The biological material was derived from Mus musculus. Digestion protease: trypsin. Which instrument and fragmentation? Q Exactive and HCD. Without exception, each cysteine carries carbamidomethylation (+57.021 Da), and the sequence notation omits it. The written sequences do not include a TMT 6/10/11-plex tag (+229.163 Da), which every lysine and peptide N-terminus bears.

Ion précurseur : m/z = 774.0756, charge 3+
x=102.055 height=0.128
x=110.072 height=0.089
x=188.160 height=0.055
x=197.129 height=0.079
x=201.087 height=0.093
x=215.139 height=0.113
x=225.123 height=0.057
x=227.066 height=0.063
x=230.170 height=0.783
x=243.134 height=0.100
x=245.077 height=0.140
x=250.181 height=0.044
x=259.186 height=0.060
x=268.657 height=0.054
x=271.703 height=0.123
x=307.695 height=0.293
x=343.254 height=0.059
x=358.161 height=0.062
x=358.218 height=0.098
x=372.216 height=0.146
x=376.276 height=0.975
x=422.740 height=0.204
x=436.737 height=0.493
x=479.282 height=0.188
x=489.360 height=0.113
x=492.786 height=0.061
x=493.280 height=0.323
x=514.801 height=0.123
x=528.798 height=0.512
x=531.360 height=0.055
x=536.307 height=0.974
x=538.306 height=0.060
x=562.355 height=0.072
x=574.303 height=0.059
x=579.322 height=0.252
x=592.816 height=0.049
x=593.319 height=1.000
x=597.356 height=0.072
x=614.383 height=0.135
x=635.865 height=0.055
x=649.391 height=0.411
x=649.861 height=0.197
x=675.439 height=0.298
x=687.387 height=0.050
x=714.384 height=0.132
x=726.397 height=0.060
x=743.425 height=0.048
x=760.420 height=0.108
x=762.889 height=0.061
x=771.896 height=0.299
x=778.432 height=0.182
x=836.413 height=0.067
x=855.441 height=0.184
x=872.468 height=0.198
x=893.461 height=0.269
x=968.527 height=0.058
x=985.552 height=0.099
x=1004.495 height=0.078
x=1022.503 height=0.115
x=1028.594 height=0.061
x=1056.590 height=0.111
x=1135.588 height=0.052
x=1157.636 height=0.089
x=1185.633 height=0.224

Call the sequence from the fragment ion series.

Precursor neutral mass is 2319.205 Da (m/z 774.0756, charge state 3+).

With water plus a proton (19.018) as the starting point, the y ladder from the C-terminus reads:
y1 376.276: +357.258 = K(+229.16)
y2 536.307: +160.031 = C(+57.02)
y3 649.391: +113.084 = L/I
y4 778.432: +129.041 = E
y5 893.461: +115.029 = D
y6 1022.503: +129.042 = E
y7 1135.588: +113.085 = L/I
Last y -> MH+ (whole peptide): 1184.62 = a stretch that the mass alone does not identify

b ladder from the N-terminus, baseline proton = 1.007:
b1 343.254: +342.247 = L/I with the terminal +229.16
b3 614.383: +271.129 = a gap that may be D + R (this step gives no order)
b4 743.425: +129.042 = E
b5 872.468: +129.043 = E
b6 985.552: +113.084 = L/I
b7 1056.590: +71.038 = A
b8 1185.633: +129.043 = E

So far the sequence reads L[gap 271.129]EELAELEDELCK, with masses in place of the unread parts. Any L could be I.

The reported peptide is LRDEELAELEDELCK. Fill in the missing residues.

271.129: RD, 271.128 by calculation
Total: 2319.203 Da calculated, 2319.205 Da from the precursor.

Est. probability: 99%
Peak annotations:
m/z 376.28: y1
m/z 536.31: y2
m/z 268.66: y2(2+)
m/z 649.39: y3
m/z 778.43: y4
m/z 893.46: y5
m/z 1022.50: y6
m/z 1135.59: y7
m/z 343.25: b1
m/z 250.18: b2(2+)
m/z 614.38: b3
m/z 307.70: b3(2+)
m/z 743.43: b4
m/z 372.22: b4(2+)
m/z 872.47: b5
m/z 436.74: b5(2+)
m/z 985.55: b6
m/z 493.28: b6(2+)
m/z 1056.59: b7
m/z 528.80: b7(2+)
m/z 1185.63: b8
m/z 593.32: b8(2+)
m/z 649.86: b9(2+)
m/z 714.38: b10(2+)
m/z 771.90: b11(2+)
m/z 836.41: b12(2+)
m/z 760.42: y4-H2O
m/z 1004.50: y6-H2O
m/z 597.36: b3-NH3
m/z 726.40: b4-NH3
m/z 855.44: b5-NH3
m/z 968.53: b6-NH3
m/z 762.89: b11-H2O(2+)
m/z 1028.59: a7
m/z 1157.64: a8
m/z 201.09: int. AE
m/z 215.14: int. EL-CO
m/z 225.12: int. EL-H2O
m/z 227.07: int. DE-H2O
m/z 243.13: int. EL
m/z 245.08: int. DE
m/z 358.16: int. LED
m/z 102.06: immonium E
m/z 230.17: whole tag